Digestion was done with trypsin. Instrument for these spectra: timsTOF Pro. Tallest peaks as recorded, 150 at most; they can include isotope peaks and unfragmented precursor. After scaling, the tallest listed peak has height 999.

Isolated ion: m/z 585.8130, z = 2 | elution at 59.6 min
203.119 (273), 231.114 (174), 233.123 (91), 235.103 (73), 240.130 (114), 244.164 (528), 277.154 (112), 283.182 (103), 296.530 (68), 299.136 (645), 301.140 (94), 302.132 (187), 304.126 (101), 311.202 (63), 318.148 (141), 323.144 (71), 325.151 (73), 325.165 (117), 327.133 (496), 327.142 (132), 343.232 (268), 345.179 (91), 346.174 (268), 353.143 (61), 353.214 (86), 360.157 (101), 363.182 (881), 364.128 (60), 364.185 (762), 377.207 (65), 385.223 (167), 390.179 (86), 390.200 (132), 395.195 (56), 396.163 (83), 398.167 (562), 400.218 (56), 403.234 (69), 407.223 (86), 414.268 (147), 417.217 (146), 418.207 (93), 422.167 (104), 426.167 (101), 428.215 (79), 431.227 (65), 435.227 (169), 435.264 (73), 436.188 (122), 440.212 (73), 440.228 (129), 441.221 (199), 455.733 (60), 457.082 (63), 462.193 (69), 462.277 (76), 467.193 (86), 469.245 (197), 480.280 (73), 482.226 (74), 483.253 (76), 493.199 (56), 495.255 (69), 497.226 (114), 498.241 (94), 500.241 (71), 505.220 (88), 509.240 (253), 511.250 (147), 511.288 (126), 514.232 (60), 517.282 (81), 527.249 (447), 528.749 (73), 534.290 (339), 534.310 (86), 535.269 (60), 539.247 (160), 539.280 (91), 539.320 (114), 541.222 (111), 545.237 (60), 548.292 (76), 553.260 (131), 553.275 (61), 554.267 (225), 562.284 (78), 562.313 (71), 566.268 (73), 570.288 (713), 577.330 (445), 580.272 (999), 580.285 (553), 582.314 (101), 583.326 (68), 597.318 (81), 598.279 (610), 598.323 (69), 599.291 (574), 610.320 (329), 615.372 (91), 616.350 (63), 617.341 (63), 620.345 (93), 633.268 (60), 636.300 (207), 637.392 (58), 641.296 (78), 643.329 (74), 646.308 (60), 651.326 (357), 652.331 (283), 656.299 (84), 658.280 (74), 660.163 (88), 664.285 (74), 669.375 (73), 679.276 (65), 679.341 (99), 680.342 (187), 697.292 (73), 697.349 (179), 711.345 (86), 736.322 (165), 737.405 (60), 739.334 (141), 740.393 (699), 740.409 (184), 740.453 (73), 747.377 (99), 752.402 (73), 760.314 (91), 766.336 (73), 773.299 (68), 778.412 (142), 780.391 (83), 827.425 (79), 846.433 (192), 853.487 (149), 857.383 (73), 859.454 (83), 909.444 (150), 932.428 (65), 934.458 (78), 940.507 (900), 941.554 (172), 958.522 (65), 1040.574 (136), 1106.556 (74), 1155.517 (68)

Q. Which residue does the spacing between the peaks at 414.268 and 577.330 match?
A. The residue mass of tyrosine (Y) is 163.063, which matches the gap of 163.062.

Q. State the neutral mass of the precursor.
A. The expression (m/z − 1.00728) × 2 evaluates to 1169.611 Da.

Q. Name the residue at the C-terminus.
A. Lysine, written K.

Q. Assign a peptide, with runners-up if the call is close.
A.
* MVSLYYAVPK (0.99)

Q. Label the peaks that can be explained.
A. 203.119 a2; 231.114 b2; 244.164 y2; 318.148 b3; 343.232 y3; 346.174 internal-SLY-H2O; 364.185 internal-SLY; 398.167 internal-YYA; 403.234 a4; 414.268 y4; 431.227 b4; 440.212 internal-LYY; 511.250 internal-LYYA; 511.288 y9-H2O(2+); 527.249 internal-SLYY; 577.330 y5; 740.393 y6; 909.444 b8-H2O; 940.507 y8